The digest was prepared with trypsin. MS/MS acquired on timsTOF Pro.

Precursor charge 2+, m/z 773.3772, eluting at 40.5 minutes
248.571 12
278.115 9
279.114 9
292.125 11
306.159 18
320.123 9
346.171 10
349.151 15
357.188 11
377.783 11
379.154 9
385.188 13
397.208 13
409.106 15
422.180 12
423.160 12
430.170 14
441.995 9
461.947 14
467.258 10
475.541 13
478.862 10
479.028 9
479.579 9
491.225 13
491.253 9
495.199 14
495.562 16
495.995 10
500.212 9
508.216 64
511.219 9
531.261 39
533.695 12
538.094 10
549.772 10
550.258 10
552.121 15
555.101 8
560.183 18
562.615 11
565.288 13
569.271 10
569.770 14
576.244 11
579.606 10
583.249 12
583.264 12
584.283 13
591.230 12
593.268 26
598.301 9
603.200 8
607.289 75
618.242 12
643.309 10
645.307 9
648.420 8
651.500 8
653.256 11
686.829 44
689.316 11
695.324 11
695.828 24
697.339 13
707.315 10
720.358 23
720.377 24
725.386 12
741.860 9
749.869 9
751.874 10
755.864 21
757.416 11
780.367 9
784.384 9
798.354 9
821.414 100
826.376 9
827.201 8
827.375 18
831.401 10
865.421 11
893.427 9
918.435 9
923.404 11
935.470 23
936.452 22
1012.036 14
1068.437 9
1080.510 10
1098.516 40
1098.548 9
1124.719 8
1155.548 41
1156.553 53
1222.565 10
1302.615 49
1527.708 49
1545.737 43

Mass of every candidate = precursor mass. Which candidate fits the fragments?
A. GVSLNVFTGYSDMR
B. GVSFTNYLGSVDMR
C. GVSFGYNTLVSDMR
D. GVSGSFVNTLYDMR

Option C. Matched b and y ions by option: 4 for A, 5 for B, 12 for C and 4 for D.

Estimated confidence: 99%
Ions assigned:
y2	306.159
y4	508.216
y9^2	549.772
y10-H2O^2	569.271
y10-NH3^2	569.770
b6-H2O	593.268
y5	607.289
y11-NH3^2	643.309
y12^2	695.324
b7-H2O	707.315
y6	720.377
y7	821.414
b8	826.376
y8-NH3	918.435
y8	935.470
y9-H2O	1080.510
y9	1098.516
y10	1155.548
y10 iso1	1156.553
b12-H2O	1222.565
y11	1302.615
prec	1545.737